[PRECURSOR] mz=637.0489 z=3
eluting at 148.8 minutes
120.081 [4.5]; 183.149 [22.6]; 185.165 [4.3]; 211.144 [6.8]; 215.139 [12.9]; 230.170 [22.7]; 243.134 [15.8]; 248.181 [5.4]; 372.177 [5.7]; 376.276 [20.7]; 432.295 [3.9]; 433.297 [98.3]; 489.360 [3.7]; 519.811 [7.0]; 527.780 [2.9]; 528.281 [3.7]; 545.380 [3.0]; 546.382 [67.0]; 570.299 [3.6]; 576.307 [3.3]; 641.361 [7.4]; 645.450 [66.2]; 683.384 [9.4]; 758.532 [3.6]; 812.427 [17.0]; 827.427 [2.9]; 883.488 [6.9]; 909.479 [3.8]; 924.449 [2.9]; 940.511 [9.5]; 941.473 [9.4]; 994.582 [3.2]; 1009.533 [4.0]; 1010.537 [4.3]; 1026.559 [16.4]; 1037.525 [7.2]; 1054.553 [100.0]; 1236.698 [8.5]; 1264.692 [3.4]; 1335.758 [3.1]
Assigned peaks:
y1	376.276
y2	433.297
y3	546.382
y4	645.450
y5	758.532
b2	243.134
b3	372.177
b5	641.361
b7	883.488
b8	940.511
b9	1054.553
b9²⁺	527.780
b10²⁺	576.307
b11	1264.692
b9-NH3	1037.525
a2	215.139
a9	1026.559
a11	1236.698
internal-PI-CO	183.149
internal-PI	211.144
internal-EEIR	528.281
tag ion	230.170
Leading candidate: IEEIRLEGNPIVLGK[TMT6plex] [99%]
Mods: a TMT 6/10/11-plex tag on K15
Molecular formula: C83[13C]4H150N21[15N]O25
Calculated monoisotopic mass: 1908.1247 Da
Taxon: Homo sapiens
Neutral mass: 1908.125 Da
Order taken from the database: I1-E2, I4-R5, L6-E7

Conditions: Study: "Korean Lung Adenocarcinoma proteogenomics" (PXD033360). Species sampled: Homo sapiens. Sample details: material: lung tissue; clinical group: never-smoker lung adenocarcinoma without EGFR or ALK alteration; extract: tryptic peptides, high-pH reversed-phase fraction, global proteome; fraction: 12. Protein cleavage by trypsin. Spectra from Q Exactive, fragmentation method HCD.